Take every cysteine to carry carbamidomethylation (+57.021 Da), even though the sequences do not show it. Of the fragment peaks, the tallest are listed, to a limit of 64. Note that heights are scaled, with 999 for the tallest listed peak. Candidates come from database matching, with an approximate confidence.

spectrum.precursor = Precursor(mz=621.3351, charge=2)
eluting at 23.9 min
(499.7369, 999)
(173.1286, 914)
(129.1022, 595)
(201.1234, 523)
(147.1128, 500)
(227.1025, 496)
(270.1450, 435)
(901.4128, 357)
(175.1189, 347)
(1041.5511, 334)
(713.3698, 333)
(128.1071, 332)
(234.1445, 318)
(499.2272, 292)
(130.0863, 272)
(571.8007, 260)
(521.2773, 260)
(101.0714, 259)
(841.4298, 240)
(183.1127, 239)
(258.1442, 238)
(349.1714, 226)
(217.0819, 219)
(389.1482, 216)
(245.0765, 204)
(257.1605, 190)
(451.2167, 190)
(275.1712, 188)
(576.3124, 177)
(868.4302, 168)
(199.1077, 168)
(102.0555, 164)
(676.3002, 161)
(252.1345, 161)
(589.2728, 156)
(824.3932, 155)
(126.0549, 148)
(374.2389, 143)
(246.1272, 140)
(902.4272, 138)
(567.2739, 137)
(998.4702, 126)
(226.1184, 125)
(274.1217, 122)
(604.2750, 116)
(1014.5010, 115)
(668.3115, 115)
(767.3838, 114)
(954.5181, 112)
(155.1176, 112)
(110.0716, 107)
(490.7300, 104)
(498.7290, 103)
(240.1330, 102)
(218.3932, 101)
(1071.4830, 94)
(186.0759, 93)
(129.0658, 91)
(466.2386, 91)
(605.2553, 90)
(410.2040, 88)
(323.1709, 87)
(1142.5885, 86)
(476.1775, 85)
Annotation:
ion	m/z
a2	173.1286
y1-H2O	129.1022
b2	201.1234
y1	147.1128
b3-H2O	270.1450
y8	1041.5511
y5	713.3698
y1-NH3	130.0863
y9++	571.8007
y8++	521.2773
imm(Q)	101.0714
y6	841.4298
b2-H2O	183.1127
y2-NH3	258.1442
y2-H2O	257.1605
y2	275.1712
y4	576.3124
b7	868.4302
y3	374.2389
y7	954.5181
imm(H)	110.0716
int SIQH	466.2386
y9	1142.5885
Match: VTSIQHW(ox)VQK, good, 90%
PTMs: oxidation on W7 | Elemental formula: C56H88N16O16 | Calculated mass: 1240.6564 Da | Mass error: -0.6 ppm | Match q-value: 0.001 | Residues whose order the peaks leave open: none

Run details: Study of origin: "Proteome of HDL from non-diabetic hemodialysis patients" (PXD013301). The biological source of the sample is Homo sapiens. Protease used: trypsin. Tandem mass spectra were obtained on Q Exactive.